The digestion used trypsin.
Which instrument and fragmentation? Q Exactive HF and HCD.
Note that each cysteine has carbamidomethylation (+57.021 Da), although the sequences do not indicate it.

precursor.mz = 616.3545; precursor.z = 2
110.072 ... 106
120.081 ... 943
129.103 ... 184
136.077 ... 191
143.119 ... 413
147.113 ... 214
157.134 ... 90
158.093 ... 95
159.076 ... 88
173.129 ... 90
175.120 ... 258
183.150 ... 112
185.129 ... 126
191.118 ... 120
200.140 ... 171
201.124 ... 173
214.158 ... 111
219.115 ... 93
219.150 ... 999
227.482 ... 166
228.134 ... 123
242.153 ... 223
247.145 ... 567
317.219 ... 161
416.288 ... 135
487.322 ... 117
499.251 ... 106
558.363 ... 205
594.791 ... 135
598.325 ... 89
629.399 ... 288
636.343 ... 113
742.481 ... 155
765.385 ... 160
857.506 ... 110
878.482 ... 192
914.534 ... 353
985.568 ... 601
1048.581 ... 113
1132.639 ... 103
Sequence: VFAGDIAAAVGLK (almost certain, 99%)
Mods: none; Formula: C57H94N14O16; Monoisotopic mass: 1230.6972 Da; Bond coverage: 11 of 12; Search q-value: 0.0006; Observed mass: 1230.694 Da; Stretches of unproven order: G11-L12
Fragment matches: F immonium at 120.08, y1-H2O at 129.10, y1 at 147.11, internal-IA-CO at 157.13, internal-IA at 185.13, internal-FA-CO at 191.12, internal-FA at 219.12, a2 at 219.15, internal-AVG at 228.13, internal-AAV at 242.15, b2 at 247.15, y3 at 317.22, y4 at 416.29, y5 at 487.32, y6 at 558.36, y7 at 629.40, y8 at 742.48, y9 at 857.51, y10 at 914.53, y11 at 985.57, y12 at 1132.64